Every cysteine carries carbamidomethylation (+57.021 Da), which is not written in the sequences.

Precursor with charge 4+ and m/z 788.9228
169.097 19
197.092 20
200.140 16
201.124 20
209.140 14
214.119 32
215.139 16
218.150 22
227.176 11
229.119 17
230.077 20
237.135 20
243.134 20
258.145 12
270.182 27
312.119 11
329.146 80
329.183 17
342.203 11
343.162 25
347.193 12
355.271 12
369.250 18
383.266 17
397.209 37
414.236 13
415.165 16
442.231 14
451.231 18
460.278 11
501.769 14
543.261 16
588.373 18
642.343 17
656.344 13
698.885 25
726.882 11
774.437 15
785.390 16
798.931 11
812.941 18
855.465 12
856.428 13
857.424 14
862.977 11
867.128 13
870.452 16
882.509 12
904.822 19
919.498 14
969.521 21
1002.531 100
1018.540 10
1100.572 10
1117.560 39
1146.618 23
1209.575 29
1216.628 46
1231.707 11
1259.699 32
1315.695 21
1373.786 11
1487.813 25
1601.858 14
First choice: VNDIILELREYGVSVHVVDPMADKIEAK (0.99)
Modifications: none
Monoisotopic mass: 3151.6587 Da
Precursor mass error: +1.1 ppm
From protein: Nucleotide sugar dehydrogenase (wbtE, D5RFH2)
Location: 335-362
Organism: Fusobacterium nucleatum
Observed mass: 3151.662 Da
Order taken from the database: I5-S14, P20-M21, A22-D23, A27-K28
Fragment assignments: 197.092 is b2-17, 200.140 is y2-18, 201.124 is y2-17, 209.140 is int(VH-28), 214.119 is b2, 215.139 is int(LE-28), 218.150 is y2, 227.176 is int(II), 229.119 is int(DI), 230.077 is int(ND), 237.135 is int(VH), 243.134 is int(LE), 312.119 is b3-17, 329.146 is b3, 329.183 is y3-18, 342.203 is int(DII), 343.162 is int(NDI), 347.193 is y3, 414.236 is a4, 415.165 is int(DPMA), 442.231 is b4, 451.231 is int(HVVD), 460.278 is y4, 501.769 is y9^2+, 543.261 is int(PMADK), 588.373 is y5, 656.344 is int(PMADKI), 726.882 is y13^2+, 774.437 is y7, 919.498 is b16^2+, 1002.531 is y9, 1018.540 is y27^3+, 1117.560 is y10, 1216.628 is y11, 1315.695 is y12, 1601.858 is b14

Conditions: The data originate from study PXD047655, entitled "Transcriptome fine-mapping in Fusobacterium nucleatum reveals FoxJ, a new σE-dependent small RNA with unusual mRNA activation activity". Sample source (organism): Fusobacterium nucleatum subsp. nucleatum ATCC 23726. Digestion protease: trypsin. Spectra from Orbitrap Fusion, fragmentation method HCD.